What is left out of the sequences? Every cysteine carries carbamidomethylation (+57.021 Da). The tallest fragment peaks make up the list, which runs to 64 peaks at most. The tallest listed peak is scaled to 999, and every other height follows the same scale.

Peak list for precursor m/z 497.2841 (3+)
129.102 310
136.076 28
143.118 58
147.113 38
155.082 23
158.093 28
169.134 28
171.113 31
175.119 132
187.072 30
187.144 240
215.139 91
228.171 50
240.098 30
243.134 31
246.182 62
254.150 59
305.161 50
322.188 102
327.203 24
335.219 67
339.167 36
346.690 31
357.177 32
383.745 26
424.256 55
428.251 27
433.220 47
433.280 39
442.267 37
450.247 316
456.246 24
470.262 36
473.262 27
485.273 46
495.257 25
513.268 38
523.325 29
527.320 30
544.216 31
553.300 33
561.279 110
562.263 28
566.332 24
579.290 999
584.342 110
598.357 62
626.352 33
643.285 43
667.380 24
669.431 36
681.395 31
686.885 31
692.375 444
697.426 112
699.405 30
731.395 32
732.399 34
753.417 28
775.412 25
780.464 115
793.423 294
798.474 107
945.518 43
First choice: VKEGLGLTIEQFR 0.95
Theoretical neutral mass: 1488.8300 Da; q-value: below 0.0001; Neutral mass: 1488.830 Da; Order not fixed by the main ion series: V1-K2, E3-L5
Assignments:
129.102 310 n/a
136.076 28 n/a
143.118 58 int GL-CO
147.113 38 n/a
155.082 23 n/a
158.093 28 y1-NH3
169.134 28 n/a
171.113 31 int GL
175.119 132 y1
187.072 30 int EG
187.144 240 int LT-CO
215.139 91 int LT
228.171 50 b2
240.098 30 n/a
243.134 31 int IE
246.182 62 n/a
254.150 59 n/a
305.161 50 y2-NH3
322.188 102 y2
327.203 24 n/a
335.219 67 n/a
339.167 36 n/a
346.690 31 y5++
357.177 32 int EGLG
383.745 26 n/a
424.256 55 n/a
428.251 27 int KEGL
433.220 47 y3-NH3
433.280 39 n/a
442.267 37 n/a
450.247 316 y3
456.246 24 n/a
470.262 36 n/a
473.262 27 y8-H2O++
485.273 46 n/a
495.257 25 n/a
513.268 38 n/a
523.325 29 n/a
527.320 30 b5
544.216 31 n/a
553.300 33 n/a
561.279 110 y4-H2O
562.263 28 y4-NH3
566.332 24 b6-H2O
579.290 999 y4
584.342 110 b6
598.357 62 n/a
626.352 33 n/a
643.285 43 n/a
667.380 24 n/a
669.431 36 a7
681.395 31 n/a
686.885 31 y12-H2O++
692.375 444 y5
697.426 112 b7
699.405 30 n/a
731.395 32 n/a
732.399 34 n/a
753.417 28 n/a
775.412 25 y6-H2O
780.464 115 b8-H2O
793.423 294 y6
798.474 107 b8
945.518 43 y8-H2O

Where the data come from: Species listed for the study: Sulfurospirillum multivorans and Sulfurospirillum cavolei NBRC 109482. The sample: material: cells; extract: crude extract, short SDS gel cleanup. The protease used was trypsin. Instrument: Orbitrap Fusion, HCD.